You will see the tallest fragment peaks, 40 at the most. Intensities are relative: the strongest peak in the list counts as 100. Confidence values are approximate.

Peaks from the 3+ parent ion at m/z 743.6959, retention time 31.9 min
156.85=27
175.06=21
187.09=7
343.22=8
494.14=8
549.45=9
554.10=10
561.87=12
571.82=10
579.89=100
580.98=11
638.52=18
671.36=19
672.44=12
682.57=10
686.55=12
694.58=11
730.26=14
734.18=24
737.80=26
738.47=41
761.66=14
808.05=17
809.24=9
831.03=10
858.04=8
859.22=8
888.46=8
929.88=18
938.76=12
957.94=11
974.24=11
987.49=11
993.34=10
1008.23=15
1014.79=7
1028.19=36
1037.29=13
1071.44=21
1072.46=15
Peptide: RGEQQGWNDNRGTDVVLER 99%
Modified residues: none
Molecular formula: C91H145N33O33
Calculated mass: 2228.0683 Da
Matched intensity: 53%
Bonds covered: 8 of 18
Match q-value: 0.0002
Annotated peaks: {"175.06": "y1", "343.22": "b3", "579.89": "y10++", "671.36": "b11++", "694.58": "y12++", "730.26": "y6", "737.80": "precursor-H2O+++", "738.47": "precursor-NH3+++", "808.05": "b14++", "888.46": "y8", "1028.19": "b18++", "1037.29": "y18++", "1071.44": "b9", "1072.46": "b9 13C"}

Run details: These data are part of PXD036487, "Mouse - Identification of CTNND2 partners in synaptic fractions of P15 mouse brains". The analysed material came from Mus musculus. Recorded for this sample: strain: Swiss; material: brain synaptic membrane fraction; time: postnatal day 15. Proteins were cut into peptides with trypsin. Instrument: Orbitrap Fusion; fragmentation: HCD. Fragments were measured at unit resolution, so match them within 0.5 m/z.